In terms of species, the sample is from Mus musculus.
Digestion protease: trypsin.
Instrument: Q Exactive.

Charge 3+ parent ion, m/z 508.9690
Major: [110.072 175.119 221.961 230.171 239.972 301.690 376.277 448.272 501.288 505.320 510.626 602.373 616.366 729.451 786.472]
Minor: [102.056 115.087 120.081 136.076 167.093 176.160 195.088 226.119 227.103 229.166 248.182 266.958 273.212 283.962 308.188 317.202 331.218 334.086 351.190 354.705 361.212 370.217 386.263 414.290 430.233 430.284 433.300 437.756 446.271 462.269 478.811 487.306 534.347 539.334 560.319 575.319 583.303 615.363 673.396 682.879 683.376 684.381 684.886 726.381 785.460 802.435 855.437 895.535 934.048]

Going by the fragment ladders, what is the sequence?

Precursor m/z = 508.9690, charge = 3+, neutral mass = 1523.885 Da.

For the y series, read from the C-terminus and start from water plus a proton (19.018):
y1 376.277: +357.259 = K(+229.16)
y2 505.320: +129.043 = E
y3 602.373: +97.053 = P
Delta mass, final y ion to intact peptide (MH+): 922.52 = a gap of unknown composition

For the b series, read from the N-terminus and start from a proton (1.007):
b1 331.218: +330.211 = T with the terminal +229.16
b2 430.284: +99.066 = V
b3 616.366: +186.082 = W
b4 729.451: +113.085 = L/I
b5 786.472: +57.021 = G

Given the precursor mass, the b ion at 786.472 and the y ion at 602.373 break bonds that are 137.05 apart: H

The peptide assignment is (+229.16)-TVWLGHPEK(+229.16), for which the calculated mass is 1523.887 Da. Telling L from I takes more than these masses.

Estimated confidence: confident
Assigned peaks: {"102.06": "Imm-E", "110.07": "Imm-H", "167.09": "int(GH-CO)", "195.09": "int(GH)", "227.10": "int(PE)", "230.17": "cleaved tag", "301.69": "y3++", "331.22": "b1", "361.21": "y4-H2O++", "370.22": "y4++", "376.28": "y1", "430.28": "b2", "446.27": "y6-H2O++", "462.27": "b6++", "487.31": "y2-H2O", "505.32": "y2", "575.32": "b8++", "602.37": "y3", "616.37": "b3", "729.45": "b4", "786.47": "b5"}